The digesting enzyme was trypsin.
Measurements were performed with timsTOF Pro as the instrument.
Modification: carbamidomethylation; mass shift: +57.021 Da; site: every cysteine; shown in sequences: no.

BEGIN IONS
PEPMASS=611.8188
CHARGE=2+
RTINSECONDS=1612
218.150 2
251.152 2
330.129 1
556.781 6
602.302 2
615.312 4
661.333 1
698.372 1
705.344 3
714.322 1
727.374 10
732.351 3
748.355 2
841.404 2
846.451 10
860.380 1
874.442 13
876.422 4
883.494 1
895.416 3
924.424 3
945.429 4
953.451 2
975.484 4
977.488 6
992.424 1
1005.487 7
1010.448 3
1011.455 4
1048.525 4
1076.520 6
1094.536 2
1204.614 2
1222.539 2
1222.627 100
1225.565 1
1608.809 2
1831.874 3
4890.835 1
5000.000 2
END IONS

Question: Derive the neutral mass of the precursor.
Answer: 1221.623 Da [(m/z − 1.00728) × 2].

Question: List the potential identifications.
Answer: IRDVEGGFMAK [confident, 99%]

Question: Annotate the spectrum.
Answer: 218.150 [y2], 727.374 [b7], 846.451 [a8], 874.442 [b8], 977.488 [a9], 1005.487 [b9], 1048.525 [a10], 1076.520 [b10], 1222.627 [parent]